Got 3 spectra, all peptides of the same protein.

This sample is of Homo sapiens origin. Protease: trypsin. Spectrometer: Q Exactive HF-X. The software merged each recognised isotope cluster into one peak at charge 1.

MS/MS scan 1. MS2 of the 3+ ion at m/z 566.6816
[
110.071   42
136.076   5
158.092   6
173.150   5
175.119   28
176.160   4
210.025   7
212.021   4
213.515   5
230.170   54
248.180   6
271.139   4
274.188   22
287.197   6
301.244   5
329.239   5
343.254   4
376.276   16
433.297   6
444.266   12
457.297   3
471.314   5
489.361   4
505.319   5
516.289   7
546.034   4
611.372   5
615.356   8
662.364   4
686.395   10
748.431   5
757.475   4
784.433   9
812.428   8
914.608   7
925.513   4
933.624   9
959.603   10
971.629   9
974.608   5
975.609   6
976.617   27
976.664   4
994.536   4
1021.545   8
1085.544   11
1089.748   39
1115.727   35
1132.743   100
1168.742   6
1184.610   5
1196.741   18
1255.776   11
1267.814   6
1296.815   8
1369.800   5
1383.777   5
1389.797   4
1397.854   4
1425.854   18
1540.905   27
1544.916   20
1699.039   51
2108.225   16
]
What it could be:
#1 [TMT6plex]-VDLK[TMT6plex]GPQVEVR [99%]
Peak labels:
230.17	whole tag
175.12	y1
274.19	y2
1196.74	b7
444.27	b2
784.43	y7
971.63	b5
914.61	b4
158.09	y1-NH3
1168.74	a7
329.24	b1
301.24	a1
1369.80	y10

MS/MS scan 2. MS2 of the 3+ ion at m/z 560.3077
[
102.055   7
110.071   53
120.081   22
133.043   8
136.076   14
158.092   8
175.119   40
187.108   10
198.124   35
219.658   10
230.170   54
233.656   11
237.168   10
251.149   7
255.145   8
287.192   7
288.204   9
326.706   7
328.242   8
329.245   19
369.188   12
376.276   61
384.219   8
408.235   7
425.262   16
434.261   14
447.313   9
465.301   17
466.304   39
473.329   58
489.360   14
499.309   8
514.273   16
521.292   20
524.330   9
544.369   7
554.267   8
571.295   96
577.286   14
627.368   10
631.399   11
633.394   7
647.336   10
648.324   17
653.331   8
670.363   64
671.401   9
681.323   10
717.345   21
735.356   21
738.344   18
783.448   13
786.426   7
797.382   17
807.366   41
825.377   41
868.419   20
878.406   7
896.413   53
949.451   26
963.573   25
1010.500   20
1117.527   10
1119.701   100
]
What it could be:
#1 [TMT6plex]-SMEASVDVSAPK[TMT6plex] [99%]
Peak labels:
376.28	y1
473.33	y2
230.17	whole tag
949.45	b7
735.36	b5
717.35	b5-H2O
648.32	b4
577.29	b3
631.40	y4
237.17	y2++
102.06	immonium E
544.37	y3

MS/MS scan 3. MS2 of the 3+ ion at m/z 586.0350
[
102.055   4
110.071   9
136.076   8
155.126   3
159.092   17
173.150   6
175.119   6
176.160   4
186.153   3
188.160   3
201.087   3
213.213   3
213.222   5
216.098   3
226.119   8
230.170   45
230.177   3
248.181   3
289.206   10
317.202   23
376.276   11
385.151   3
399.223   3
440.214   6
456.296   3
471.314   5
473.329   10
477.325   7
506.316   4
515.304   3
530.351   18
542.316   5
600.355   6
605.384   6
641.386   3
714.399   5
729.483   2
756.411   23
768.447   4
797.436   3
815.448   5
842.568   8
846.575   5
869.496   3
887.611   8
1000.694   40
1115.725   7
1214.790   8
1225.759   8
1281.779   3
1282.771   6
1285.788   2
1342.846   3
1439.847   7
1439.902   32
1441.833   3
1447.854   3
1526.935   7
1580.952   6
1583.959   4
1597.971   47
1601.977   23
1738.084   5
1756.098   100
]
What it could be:
#1 [TMT6plex]-SPQVDIK[TMT6plex]GPK[TMT6plex] [99%]
Peak labels:
1756.10	precursor
230.17	whole tag
1000.69	y5
1439.90	y9
317.20	b1
756.41	b5
530.35	y3
376.28	y1
473.33	y2
289.21	a1
887.61	y4
1214.79	y7
1115.73	y6
440.21	int(PQVD)
542.32	b3
869.50	b6
1342.85	y8
641.39	b4

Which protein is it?
Protein AHNAK2 (AHNAK2, Q8IVF2).